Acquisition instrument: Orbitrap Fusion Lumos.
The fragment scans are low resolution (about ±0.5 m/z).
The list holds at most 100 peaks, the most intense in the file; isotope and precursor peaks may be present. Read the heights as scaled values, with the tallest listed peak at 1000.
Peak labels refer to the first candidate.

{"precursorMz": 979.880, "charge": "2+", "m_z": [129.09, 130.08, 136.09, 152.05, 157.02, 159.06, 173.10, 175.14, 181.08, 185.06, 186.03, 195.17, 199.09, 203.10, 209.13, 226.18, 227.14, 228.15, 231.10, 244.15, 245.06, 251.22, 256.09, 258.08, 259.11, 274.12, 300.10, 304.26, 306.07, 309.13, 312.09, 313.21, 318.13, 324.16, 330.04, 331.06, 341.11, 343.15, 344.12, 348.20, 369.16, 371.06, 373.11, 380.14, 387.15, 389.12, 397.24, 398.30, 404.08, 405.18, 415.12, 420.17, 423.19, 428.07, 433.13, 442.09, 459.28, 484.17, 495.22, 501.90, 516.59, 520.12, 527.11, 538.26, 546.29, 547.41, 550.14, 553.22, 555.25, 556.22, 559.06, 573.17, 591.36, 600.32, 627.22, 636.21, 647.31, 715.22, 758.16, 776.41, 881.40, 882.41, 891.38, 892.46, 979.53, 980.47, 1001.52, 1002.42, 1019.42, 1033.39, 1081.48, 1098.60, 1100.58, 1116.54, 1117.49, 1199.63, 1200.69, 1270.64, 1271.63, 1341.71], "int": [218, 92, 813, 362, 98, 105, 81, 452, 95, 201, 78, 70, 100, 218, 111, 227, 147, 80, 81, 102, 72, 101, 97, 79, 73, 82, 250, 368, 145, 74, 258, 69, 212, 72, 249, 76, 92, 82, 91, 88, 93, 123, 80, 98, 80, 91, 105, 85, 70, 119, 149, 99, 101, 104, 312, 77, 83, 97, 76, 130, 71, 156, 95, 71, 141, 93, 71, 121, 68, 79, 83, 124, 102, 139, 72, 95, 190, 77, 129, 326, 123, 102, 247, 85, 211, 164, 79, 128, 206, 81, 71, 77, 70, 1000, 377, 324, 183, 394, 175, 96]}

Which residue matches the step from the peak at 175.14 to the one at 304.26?
The observed gap, 129.12, agrees with the residue mass of glutamate (E), 129.04.

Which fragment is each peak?
y1 +R at 175.14, y2 +E at 304.26, y4 +IE at 546.29, y5 +T at 647.31, y6 +E at 776.41, y7 +D at 891.38, y8 +Q at 1019.42, y9 +P at 1116.54, b2 +DS at 203.10, b3 +D at 318.13, b5 +DS at 520.12, y8-H2O at 1001.52, y8-NH3 at 1002.42, y9-H2O at 1098.60, y10-H3PO4 at 1199.63, y11-H3PO4 at 1270.64, y12-H3PO4 at 1341.71, b2-H2O at 185.06, b3-H2O at 300.10, b4-H2O at 415.12, b6-H2O at 573.17, a4 at 405.18, b4 or y3 at 433.13, y7 isotope at 892.46, y9 isotope at 1117.49, y10-H3PO4 isotope at 1200.69, y11-H3PO4 isotope at 1271.63

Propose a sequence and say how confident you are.
DSDDSAAT(ph)PQDETIEER, confident